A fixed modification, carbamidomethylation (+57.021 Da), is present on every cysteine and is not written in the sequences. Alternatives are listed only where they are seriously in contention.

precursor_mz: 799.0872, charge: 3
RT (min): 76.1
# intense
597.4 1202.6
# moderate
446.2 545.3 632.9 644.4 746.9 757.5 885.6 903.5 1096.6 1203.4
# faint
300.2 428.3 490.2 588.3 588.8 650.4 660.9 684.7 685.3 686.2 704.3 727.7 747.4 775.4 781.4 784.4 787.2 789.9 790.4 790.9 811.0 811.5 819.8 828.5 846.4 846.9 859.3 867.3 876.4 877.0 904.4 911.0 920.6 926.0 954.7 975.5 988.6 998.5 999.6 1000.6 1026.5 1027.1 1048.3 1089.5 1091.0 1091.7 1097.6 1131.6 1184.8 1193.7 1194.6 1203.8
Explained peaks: y12 2+ = 597.4; b12 = 1202.6; y6 = 644.4; y15 2+ or b15-H2O 2+ = 746.9; y7 = 757.5; y11 = 1096.6; b9 = 903.5; b12 13C = 1203.4; y13 2+ = 632.9; y5 = 545.3; y4 = 446.2; y9 = 885.6; y19 2+ = 954.7; b13 2+ = 650.4; y17 2+ = 846.4; b18 2+ = 876.4; y21 2+ = 1026.5; y12 = 1193.7; b7 = 704.3; y22 2+ = 1091.0; y4-H2O = 428.3; b11 = 1131.6; b19 2+ = 926.0; b8 = 775.4; b20 2+ = 975.5; y11 13C = 1097.6; b9 13C = 904.4; y12 13C = 1194.6
Peptide call: LTEGSSEAKPMAPPNGAIVVGTIR
Estimated confidence: almost certain
Mass error: -7.5 ppm | Cleavages seen: 14 of 23 | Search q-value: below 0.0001 | Order not fixed by the main ion series: L1-T2, G4-S5, S6-E7, P10-M11, P14-N15, G16-A17, G21-R24

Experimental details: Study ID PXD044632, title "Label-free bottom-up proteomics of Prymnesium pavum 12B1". organism=Prymnesium parvum. Digested with trypsin. Instrument: Orbitrap Fusion; fragmentation: CID. Fragment tolerance: 0.5 m/z.